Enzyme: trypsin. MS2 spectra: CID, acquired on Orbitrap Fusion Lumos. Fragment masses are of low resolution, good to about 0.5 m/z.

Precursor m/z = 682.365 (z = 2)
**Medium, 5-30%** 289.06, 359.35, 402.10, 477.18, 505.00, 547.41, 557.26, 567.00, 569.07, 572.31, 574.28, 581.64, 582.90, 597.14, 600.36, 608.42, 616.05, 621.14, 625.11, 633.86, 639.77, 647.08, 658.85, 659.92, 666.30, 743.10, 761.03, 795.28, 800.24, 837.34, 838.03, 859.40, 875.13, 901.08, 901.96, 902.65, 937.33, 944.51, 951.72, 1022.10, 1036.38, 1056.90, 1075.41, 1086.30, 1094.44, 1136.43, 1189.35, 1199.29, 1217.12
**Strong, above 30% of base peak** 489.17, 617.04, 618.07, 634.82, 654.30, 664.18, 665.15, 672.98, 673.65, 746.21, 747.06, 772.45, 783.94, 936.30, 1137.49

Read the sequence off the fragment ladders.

For the precursor at m/z 682.365 in charge state 2+, the neutral mass is 1362.715 Da.

The y series goes from the C-terminus, and its starting value is water plus a proton (19.018):
y2 289.06: +270.04 = possibly N + R (order not shown)
y3 402.10: +113.04 = L/I
y4 489.17: +87.07 = S
y5 617.04: +127.87 = K/Q
y6 746.21: +129.17 = E
y7 859.40: +113.19 = L/I
y8 1022.10: +162.70 = Y
y9 1137.49: +115.39 = D
From the end of the y ladder to the whole peptide (MH+): 226.23 = possibly E + P, or L/I + L/I (order not shown)

b series, N-terminal residue first, counted from a proton (1.007):
b? 505.00: +503.99 = a gap that this step does not resolve
b? 875.13: +370.13 = a gap that this step does not resolve
b? 1075.41: +200.28 = possibly A + E, or L/I + S, or T + V (order not shown)
b? 1189.35: +113.94 = N
What is left from the last b ion to MH+ less water: 156.36 = R

Putting the steps together: [226.23 Da]DYLE(K/Q)SLNR. This is not a full sequence. Leu and Ile weigh the same, so both are written L.

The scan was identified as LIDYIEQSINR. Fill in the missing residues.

The gap of 226.23 is LI, calculated 226.168.
Peptide mass: 1362.714 Da (calculated).

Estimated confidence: 0.99
Assignments: y2 (289.06), y3 (402.10), a4 (477.18), y4 (489.17), b4 (505.00), y9++ (569.07), y5 (617.04), precursor-H2O++ (672.98), y6 (746.21), y7 (859.40), b7 (875.13), y8 (1022.10), b9 (1075.41), y9 (1137.49), b10 (1189.35)